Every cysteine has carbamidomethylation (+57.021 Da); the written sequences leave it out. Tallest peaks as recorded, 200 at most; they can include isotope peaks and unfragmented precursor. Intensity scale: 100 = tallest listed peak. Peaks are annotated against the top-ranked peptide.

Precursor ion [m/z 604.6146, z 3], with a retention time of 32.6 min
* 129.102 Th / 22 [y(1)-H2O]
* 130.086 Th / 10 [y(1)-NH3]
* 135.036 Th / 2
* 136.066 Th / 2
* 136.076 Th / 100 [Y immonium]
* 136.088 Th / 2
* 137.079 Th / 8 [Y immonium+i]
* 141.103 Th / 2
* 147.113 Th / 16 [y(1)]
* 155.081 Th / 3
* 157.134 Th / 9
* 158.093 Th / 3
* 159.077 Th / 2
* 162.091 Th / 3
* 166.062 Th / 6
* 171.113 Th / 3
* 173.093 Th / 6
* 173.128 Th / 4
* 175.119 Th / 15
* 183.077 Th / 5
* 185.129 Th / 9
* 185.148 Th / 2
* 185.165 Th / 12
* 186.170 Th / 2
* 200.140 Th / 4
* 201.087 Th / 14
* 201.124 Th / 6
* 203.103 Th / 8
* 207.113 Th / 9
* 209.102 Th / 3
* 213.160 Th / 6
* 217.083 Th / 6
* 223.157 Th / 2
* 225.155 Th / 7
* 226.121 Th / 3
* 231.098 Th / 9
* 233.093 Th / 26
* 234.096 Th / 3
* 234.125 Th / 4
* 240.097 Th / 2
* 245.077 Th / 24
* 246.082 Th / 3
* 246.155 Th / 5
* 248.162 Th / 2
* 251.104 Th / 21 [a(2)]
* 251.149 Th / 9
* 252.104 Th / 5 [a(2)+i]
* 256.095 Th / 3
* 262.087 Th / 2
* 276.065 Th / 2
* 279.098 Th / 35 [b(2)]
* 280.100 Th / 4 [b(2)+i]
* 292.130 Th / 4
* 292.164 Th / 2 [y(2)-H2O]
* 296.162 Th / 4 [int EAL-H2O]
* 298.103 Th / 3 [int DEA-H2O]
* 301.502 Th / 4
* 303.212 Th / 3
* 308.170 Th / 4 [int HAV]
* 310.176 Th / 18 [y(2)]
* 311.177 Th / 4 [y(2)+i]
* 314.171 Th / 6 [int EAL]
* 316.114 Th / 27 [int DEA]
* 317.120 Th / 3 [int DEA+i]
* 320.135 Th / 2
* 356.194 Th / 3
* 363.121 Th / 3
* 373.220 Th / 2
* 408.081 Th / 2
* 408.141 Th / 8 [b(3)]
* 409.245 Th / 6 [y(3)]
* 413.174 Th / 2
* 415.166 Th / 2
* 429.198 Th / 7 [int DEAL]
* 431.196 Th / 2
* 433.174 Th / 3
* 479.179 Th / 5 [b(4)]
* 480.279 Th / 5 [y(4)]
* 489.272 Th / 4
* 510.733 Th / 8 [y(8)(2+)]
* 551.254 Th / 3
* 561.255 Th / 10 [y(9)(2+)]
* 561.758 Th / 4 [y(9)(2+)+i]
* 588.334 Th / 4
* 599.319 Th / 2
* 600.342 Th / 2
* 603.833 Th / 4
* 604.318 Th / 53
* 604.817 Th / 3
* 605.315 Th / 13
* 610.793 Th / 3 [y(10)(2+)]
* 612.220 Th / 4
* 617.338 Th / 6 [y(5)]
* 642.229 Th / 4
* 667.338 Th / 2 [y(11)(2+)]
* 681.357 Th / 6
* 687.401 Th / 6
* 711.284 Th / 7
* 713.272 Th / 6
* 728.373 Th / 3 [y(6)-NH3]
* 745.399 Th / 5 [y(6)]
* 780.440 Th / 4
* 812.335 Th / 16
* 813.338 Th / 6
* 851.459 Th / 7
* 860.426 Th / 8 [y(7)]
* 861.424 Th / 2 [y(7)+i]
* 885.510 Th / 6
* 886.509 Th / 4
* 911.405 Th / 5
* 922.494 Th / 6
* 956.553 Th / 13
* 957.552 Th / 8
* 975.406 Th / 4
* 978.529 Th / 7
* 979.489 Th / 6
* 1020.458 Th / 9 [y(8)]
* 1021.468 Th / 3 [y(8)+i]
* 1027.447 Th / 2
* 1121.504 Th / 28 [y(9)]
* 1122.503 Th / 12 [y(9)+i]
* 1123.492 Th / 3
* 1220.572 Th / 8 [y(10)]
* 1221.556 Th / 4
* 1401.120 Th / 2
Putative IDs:
1. YDEALVTCDQHAVYK, probability 0.99
Precursor error: +1.3 ppm
Explained intensity: 46%
Bonds covered: 13 of 14
From protein: Glutamine synthetase family protein (OGH68_06730, A0ABY6I2R4)
Residues: 221-235
Neutral mass: 1810.822 Da
Order not shown by the fragments: Y1-D2

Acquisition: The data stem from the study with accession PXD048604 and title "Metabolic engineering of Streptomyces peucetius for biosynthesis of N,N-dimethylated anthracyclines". Sample: Streptomyces peucetius subsp. caesius. Digestion was done with trypsin. Note that the data were acquired on Q Exactive HF with HCD fragmentation.